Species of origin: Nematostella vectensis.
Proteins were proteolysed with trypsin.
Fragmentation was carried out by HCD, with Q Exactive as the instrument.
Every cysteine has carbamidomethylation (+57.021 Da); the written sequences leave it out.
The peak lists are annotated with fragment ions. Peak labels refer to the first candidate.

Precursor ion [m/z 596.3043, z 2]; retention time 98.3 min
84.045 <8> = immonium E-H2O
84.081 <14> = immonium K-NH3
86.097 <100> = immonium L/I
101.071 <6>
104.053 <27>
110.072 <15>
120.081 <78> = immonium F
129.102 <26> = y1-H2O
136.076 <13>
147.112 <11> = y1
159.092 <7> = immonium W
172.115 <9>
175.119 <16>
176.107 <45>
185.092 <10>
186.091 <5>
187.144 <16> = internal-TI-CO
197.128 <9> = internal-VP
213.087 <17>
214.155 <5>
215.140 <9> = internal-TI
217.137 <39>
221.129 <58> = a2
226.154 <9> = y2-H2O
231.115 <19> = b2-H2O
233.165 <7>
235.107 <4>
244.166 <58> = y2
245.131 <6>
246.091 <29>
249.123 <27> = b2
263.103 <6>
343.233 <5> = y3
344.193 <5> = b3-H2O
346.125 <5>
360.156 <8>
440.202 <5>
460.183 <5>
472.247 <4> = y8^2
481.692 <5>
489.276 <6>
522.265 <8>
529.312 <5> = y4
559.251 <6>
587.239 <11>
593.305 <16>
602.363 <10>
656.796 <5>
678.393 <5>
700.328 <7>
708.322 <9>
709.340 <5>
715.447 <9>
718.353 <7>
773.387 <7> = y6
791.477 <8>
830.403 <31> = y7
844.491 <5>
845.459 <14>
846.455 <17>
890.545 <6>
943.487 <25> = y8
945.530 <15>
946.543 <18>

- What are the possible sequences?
  1. FTIGEDWVPK 0.99

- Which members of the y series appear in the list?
  y1, y2, y3, y4, y6, y7 and y8.

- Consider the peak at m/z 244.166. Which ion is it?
  The peak at m/z 244.166 is assigned to y2, which represents the last 2 residues (PK), charge 1+.

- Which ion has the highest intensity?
  The peak at m/z 86.097 is assigned to immonium L/I, which represents the immonium ion of leucine or isoleucine.